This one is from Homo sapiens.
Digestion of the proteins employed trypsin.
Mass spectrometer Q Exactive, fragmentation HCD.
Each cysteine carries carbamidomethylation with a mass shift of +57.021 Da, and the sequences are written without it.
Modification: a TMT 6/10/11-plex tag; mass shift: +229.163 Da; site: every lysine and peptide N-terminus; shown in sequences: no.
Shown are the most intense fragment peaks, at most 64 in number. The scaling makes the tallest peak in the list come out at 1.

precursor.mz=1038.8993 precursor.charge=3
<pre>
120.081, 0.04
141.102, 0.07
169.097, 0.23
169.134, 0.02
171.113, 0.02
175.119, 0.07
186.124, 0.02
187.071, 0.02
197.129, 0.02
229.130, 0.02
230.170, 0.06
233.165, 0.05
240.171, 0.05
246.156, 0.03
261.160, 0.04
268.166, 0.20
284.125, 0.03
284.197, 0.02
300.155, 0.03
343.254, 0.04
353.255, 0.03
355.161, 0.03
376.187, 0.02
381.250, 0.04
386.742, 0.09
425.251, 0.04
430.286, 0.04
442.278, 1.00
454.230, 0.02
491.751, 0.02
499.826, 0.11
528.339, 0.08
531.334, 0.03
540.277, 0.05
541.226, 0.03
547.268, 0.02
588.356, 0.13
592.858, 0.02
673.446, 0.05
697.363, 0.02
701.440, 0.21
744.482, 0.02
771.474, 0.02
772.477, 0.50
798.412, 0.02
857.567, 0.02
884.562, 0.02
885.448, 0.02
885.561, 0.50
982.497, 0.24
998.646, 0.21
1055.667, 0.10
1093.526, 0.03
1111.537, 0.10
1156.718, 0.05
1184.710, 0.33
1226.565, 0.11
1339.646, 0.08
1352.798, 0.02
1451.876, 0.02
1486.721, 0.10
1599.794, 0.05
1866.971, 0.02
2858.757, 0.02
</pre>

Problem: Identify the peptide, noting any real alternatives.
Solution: LSTGIALIGEPAVIFLDEPSTGM[Oxidation]DPVAR, highly likely, 90%

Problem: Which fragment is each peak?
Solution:
- y4, 442.278
- b7, 885.561
- b6, 772.477
- b10, 1184.710
- y10-CH4SO, 982.497
- internal-PA, 169.097
- b8, 998.646
- b5, 701.440
- internal-PAV, 268.166
- b4, 588.356
- y12-CH4SO, 1226.565
- b9, 1055.667
- y14-CH4SO, 1486.721
- y11-CH4SO, 1111.537
- y13-CH4SO, 1339.646
- y1, 175.119
- internal-PA-CO, 141.102
- whole tag, 230.170
- a5, 673.446
- internal-IF-CO, 233.165
- a10, 1156.718
- y5-NH3, 540.277
- y15-CH4SO, 1599.794
- internal-IF, 261.160
- y4-NH3, 425.251
- b2, 430.286
- immonium F, 120.081
- b1, 343.254
- internal-PAVI, 381.250
- internal-IGE, 300.155
- internal-GEPA, 355.161
- b3, 531.334
- internal-GEP, 284.125
- y2, 246.156
- internal-PV, 197.129
- y7-CH4SO, 697.363
- b12, 1352.798
- internal-GI, 171.113
- y9-CH4SO, 885.448
- y8-CH4SO, 798.412
- internal-GE, 187.071
- internal-FLD, 376.187
- y2-NH3, 229.130
- internal-LIG, 284.197
- internal-PV-CO, 169.134
- b13, 1451.876
- y18-CH4SO, 1866.971
- a6, 744.482
- a7, 857.567

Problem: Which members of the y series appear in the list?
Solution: y1, y2 and y4.

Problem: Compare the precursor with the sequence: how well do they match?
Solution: Against the calculated m/z of 1038.8913, the error is +7.7 ppm.